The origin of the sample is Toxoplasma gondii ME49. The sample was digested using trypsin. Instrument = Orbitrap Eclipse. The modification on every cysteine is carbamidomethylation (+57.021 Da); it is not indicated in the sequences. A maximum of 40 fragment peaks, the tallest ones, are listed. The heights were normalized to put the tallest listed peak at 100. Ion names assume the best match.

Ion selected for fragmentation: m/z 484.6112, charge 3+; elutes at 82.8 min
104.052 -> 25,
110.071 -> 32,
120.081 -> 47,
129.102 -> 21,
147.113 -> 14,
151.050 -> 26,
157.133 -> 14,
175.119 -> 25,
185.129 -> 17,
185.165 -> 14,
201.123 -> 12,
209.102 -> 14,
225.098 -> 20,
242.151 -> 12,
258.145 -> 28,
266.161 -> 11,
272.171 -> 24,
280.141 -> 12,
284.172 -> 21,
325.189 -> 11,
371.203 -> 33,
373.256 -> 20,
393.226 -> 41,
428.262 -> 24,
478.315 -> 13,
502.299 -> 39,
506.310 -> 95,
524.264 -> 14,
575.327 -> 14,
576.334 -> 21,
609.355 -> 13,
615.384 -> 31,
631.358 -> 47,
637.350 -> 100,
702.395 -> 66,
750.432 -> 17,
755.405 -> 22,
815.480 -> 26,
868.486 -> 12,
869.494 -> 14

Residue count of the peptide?
13 residues in total.

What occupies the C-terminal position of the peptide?
Residue: lysine (K).

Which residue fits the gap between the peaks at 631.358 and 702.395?
The interval measures 71.037 and matches alanine (A), residue mass 71.037.

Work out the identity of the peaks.
147.11 y1 +K; 284.17 y2 +H; 371.20 y3 +S; 631.36 y5 +FL; 702.40 y6 +A; 815.48 y7 +L; 209.10 b2 +HA; 280.14 b3 +A; 393.23 b4 +L; 506.31 b5 +L; 637.35 b6 +M; 750.43 b7 +L; 129.10 y1-18; 266.16 y2-18; 478.32 a5; 609.36 a6; 157.13 int. AL-28; 185.13 int. AL; 201.12 int. LS; 225.10 int. SH; 104.05 imm(M); 110.07 imm(H); 120.08 imm(F)

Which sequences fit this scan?
- HAALLMLAFLSHK (confident)